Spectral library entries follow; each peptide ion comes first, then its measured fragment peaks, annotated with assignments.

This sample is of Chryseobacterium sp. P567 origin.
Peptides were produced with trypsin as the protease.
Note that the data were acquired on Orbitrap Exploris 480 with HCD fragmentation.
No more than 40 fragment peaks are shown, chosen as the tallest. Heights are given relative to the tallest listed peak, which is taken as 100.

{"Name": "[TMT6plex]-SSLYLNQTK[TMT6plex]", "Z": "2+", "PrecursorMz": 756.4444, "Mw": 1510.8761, "mz": [176.160,188.160,202.078,230.170,289.207,317.202,358.124,376.241,376.275,404.234,429.161,477.323,489.323,517.318,544.273,605.383,643.343,652.386,680.382,702.398,719.425,724.416,734.437,747.440,747.934,793.465,832.508,907.508,924.539,995.571,1035.565,1108.654,1136.621,1154.639,1195.688,1282.722,1336.745,1337.736,1353.763,1354.762], "intensity": [7,9,30,100,14,25,10,8,47,38,7,32,24,52,9,22,8,16,68,10,57,11,9,21,48,37,39,29,7,36,22,13,11,6,20,23,11,14,40,83], "annotation": ["","","","cleaved tag","a1","b1","","a2","y1","b2","","y2","a3","b3","","y3","","a4","b4","y4-NH3","y4","","","parent-H2O++","parent-NH3++","b5","y5","b6","","y6","b7","y7","b8","","y8","","","","",""]}
Probability correct: 0.99

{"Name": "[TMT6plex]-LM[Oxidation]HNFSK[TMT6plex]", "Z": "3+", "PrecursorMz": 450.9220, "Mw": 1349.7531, "mz": [110.071,120.081,132.056,199.108,202.078,227.103,230.170,234.123,268.181,282.179,300.180,314.178,315.259,318.699,325.203,339.200,343.254,345.686,348.688,357.202,371.199,376.276,390.224,417.914,423.917,426.291,429.592,433.740,463.308,489.315,490.285,535.356,539.339,563.350,610.376,620.359,627.348,636.391,707.392,724.418], "intensity": [100,23,11,13,23,8,65,10,39,24,47,15,12,9,9,46,27,7,17,17,18,73,11,8,28,50,7,10,92,21,26,7,11,22,63,7,11,27,15,21], "annotation": ["immonium H","immonium F","","","","","cleaved tag","","","","","b3++","a1","","","","b1","","","","b4++","y1","","","","b2-CH4SO","parent-CH4SO+++","","y2","","b2","","","b3-CH4SO","y3","","b3","","y4-NH3","y4"]}
Probability correct: 0.90